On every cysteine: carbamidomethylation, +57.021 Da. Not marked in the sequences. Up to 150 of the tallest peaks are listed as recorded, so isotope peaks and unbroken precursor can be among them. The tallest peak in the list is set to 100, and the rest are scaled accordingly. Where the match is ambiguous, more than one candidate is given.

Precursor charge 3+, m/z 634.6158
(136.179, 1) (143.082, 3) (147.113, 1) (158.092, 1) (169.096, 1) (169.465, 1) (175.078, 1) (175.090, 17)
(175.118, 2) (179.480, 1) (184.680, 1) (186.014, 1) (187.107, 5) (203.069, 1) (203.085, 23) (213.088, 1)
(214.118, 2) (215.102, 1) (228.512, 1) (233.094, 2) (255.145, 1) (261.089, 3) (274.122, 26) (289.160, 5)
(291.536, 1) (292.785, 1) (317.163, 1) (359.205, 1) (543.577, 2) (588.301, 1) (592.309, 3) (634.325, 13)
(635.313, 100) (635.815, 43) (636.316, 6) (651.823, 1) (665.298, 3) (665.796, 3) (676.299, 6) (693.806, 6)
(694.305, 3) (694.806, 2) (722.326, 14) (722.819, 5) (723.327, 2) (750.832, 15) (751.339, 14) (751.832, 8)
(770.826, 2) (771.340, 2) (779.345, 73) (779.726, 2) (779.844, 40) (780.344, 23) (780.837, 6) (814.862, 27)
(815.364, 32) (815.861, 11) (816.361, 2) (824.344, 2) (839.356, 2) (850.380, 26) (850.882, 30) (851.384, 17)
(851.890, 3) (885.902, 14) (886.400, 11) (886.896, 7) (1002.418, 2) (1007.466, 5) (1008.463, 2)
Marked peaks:
175.118  y1 +R
289.160  y3 +GG
676.299  y8
839.356  y9 +Y
1002.418  y10 +Y
665.298  y14^2+
693.806  y15^2+ +G
722.326  y16^2+ +G
750.832  y17^2+ +G
779.345  y18^2+ +G
814.862  y19^2+ +A
543.577  y19^3+
850.380  y20^2+ +A
885.902  y21^2+ +A
203.085  b2 +MA
274.122  b3 +A
158.092  y1-NH3
770.826  y18-NH3^2+
175.090  a2
143.082  AA internal
214.118  AAA internal
665.796  y14^2+ M+1
694.305  y15^2+ M+1
694.806  y15^2+ M+2
751.339  y17^2+ M+1
779.844  y18^2+ M+1
780.344  y18^2+ M+2
815.364  y19^2+ M+1
815.861  y19^2+ M+2
816.361  y19^2+ M+3
850.882  y20^2+ M+1
851.384  y20^2+ M+2
851.890  y20^2+ M+3
886.400  y21^2+ M+1
886.896  y21^2+ M+2
Candidate: MAAAGGGGGGGRYYGGGSEGGR, probability 99%
Formula: C76H116N28O28S; Explained intensity: 67%; Backbone bonds with an ion: 13 of 21; Source protein: Heterogeneous nuclear ribonucleoprotein L (HNRNPL, P14866); Position in protein: 35-56; Species: Homo sapiens

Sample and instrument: The sample derives from Homo sapiens. Experimental condition: strain: U2OS; treatment: hydroxyurea; time: 2 h; extract: His10-SUMO-2 conjugate purification (denaturing). Proteins were subjected to digestion with trypsin. Fragmentation: HCD.